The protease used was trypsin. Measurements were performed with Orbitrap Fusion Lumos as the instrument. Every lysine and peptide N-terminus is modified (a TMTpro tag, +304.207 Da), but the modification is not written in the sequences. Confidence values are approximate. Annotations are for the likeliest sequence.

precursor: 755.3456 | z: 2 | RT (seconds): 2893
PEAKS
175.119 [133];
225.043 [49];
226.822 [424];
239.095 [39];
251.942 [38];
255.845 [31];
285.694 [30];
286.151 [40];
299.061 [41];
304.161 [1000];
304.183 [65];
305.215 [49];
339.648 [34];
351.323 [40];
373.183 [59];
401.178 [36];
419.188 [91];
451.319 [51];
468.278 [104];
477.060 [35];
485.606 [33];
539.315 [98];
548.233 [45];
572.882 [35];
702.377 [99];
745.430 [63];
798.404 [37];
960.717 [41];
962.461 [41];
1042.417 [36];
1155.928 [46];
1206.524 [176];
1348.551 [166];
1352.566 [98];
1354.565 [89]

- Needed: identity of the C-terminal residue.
  R = arginine.

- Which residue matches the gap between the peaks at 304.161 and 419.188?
  The distance between the peaks is 115.027, which fits the residue mass of asparagine (N) with deamidation, 115.027.

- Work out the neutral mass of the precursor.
  1508.677 Da, which is the difference m/z − 1.00728 multiplied by 2.

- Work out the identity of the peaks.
  y1 (175.119); y2-H2O (286.151); y2 (304.161); cleaved tag (305.215); y3-H2O (401.178); y3 (419.188); b1 (468.278); b2 (539.315); y4 (548.233); b3 (702.377); b5 (962.461); y8 (1042.417); b7 (1206.524)

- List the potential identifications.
  YAYMEEN[+0.9840]ER
Reliability: high, 99%
Other contenders: none in contention

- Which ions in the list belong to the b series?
  b1, b2, b3, b5 and b7.

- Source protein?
  DNA-directed RNA polymerase subunit beta' (rpoC, Q6MJ10), residues 1263 to 1271.

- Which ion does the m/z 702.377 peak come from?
  m/z 702.377 is due to b3, that is, the first 3 residues (YAY), charge 1+.